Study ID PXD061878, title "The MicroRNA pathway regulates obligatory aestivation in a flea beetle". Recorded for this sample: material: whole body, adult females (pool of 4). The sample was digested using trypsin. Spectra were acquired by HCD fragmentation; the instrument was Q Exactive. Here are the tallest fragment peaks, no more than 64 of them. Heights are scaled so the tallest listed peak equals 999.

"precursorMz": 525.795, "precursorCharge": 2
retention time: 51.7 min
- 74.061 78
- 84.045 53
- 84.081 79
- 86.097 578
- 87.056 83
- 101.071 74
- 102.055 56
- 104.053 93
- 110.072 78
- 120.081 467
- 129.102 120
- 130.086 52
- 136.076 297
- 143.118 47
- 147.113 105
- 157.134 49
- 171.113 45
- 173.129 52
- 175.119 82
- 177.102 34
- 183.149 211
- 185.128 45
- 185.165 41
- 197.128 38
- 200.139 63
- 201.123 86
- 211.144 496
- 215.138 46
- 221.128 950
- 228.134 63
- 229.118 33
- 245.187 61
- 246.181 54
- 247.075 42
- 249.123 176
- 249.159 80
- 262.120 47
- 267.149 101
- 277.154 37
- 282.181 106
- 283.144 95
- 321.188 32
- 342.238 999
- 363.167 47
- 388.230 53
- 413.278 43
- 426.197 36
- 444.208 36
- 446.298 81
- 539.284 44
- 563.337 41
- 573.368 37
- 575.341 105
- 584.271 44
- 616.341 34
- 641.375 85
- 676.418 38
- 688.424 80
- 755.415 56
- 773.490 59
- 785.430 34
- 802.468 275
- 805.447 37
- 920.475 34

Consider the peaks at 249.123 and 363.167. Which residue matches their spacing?
Difference 114.044, in line with asparagine (N) (residue mass 114.043).

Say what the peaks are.
y1 +K 147.11 | y2 +V 246.18 | y4 +SL 446.30 | y5 +E 575.34 | y6 +I 688.42 | y7 +N 802.47 | b2 +TF 249.12 | b3 +N 363.17 | y1-H2O 129.10 | y1-NH3 130.09 | y3-NH3 342.24 | y4-NH3++ 215.14 | a1 74.06 | a2 221.13 | SL-CO internal 173.13 | NI-CO internal 200.14 | SL internal 201.12 | NI internal 228.13 | FN internal 262.12 | NIES internal 444.21 | imm(E-H2O) 84.05 | imm(K-NH3) 84.08 | imm(L/I) 86.10 | imm(N) 87.06 | imm(E) 102.06 | imm(F) 120.08

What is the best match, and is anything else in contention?
TFNIESLVK - firm, 99%

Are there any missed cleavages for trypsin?
It has none.

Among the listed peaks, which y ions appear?
y1, y2, y4, y5, y6 and y7.